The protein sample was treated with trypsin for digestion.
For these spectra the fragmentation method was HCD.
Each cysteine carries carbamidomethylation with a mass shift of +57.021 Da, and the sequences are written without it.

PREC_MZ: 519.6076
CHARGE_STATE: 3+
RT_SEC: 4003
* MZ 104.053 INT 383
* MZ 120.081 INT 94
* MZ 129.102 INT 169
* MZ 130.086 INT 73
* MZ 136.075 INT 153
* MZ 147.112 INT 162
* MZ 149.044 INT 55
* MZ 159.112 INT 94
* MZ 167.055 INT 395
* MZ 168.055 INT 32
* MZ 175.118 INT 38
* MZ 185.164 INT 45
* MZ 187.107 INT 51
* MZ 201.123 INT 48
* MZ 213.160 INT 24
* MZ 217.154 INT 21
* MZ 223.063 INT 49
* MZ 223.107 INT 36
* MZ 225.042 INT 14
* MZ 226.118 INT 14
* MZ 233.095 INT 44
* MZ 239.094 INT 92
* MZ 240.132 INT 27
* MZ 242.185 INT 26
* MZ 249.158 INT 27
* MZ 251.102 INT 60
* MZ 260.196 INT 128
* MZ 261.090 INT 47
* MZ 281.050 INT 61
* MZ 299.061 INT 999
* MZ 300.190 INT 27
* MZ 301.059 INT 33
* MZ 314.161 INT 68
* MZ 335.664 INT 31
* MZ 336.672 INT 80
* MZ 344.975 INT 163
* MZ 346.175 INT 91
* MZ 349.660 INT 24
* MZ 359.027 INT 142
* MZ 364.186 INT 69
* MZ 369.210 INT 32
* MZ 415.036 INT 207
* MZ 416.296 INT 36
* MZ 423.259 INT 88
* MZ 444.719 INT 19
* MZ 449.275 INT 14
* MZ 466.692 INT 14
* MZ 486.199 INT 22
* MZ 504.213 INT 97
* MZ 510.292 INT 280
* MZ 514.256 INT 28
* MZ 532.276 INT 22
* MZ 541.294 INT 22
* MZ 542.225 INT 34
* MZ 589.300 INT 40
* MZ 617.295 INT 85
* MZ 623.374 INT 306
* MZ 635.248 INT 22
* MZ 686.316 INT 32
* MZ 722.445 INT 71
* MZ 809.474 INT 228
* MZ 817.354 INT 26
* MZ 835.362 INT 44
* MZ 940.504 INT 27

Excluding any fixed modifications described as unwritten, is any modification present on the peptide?
None to report.

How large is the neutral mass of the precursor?
Evaluating 3 × (m/z − 1.00728) gives 1555.801 Da.

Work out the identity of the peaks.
{"y1": 147.112, "y2": 260.196, "y3": 423.259, "y4": 510.292, "y5": 623.374, "y6": 722.445, "y7": 809.474, "b2": 261.090, "b4": 504.213, "b5": 617.295, "b7": 835.362, "y1-H2O": 129.102, "y1-NH3": 130.086, "y2-H2O": 242.185, "b4-H2O": 486.199, "b7-H2O": 817.354, "a2": 233.095, "a5": 589.300, "int(SVL)": 300.190, "int(LSY-H2O)": 346.175, "int(LSY)": 364.186, "immonium M": 104.053, "immonium Y": 136.075}

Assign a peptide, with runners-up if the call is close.
#1 MEKDIMSVLSYLK - 99%

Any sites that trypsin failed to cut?
Yes, 1; the enzyme did not cut after K3.

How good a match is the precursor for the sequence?
Theory gives m/z 519.6069; the error is then +1.3 ppm.

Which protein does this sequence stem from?
Basal body-orientation factor 1 (BBOF1, Q8ND07), residues 74 to 86.

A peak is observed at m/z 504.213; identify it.
You are looking at b4 at m/z 504.213, which corresponds to the first 4 residues (MEKD), charge 1+.